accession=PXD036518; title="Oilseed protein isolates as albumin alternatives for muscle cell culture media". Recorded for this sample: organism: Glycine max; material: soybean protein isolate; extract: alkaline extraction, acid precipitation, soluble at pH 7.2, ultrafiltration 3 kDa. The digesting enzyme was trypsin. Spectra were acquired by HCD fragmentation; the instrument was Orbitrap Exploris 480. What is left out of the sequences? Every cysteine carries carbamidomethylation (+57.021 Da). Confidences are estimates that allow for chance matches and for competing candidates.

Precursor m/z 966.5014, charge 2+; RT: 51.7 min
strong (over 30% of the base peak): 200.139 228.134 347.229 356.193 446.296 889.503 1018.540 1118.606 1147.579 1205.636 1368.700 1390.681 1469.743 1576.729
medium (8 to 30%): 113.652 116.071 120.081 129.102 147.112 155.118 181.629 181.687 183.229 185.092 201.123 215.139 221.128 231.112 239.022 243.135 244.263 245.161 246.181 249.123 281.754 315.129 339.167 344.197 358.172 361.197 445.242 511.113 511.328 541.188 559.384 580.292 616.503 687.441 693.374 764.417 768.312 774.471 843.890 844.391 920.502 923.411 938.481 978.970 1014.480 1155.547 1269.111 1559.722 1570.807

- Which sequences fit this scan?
  FTITTYSPTGVAITSSGTK - high

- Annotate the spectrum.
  {"imm F": 120.081, "y1-H2O": 129.102, "y1": 147.112, "a2": 221.128, "b2-H2O": 231.112, "b2": 249.123, "b3-H2O": 344.197, "b4-H2O": 445.242, "y6": 580.292, "y7": 693.374, "y8": 764.417, "y10": 920.502, "y12": 1118.606, "y13": 1205.636, "y14": 1368.700, "y15": 1469.743, "y16": 1570.807}
Apparently also in the isolation window: NLQGENEEEDSGAIVTVK (2+), giving b2 228.134, y2 246.181, y3 347.229, b3 356.193, y4 446.296, y5 559.384, y7 687.441, y8 774.471, y9 889.503, y10 1018.540, y11 1147.579, y15 1576.729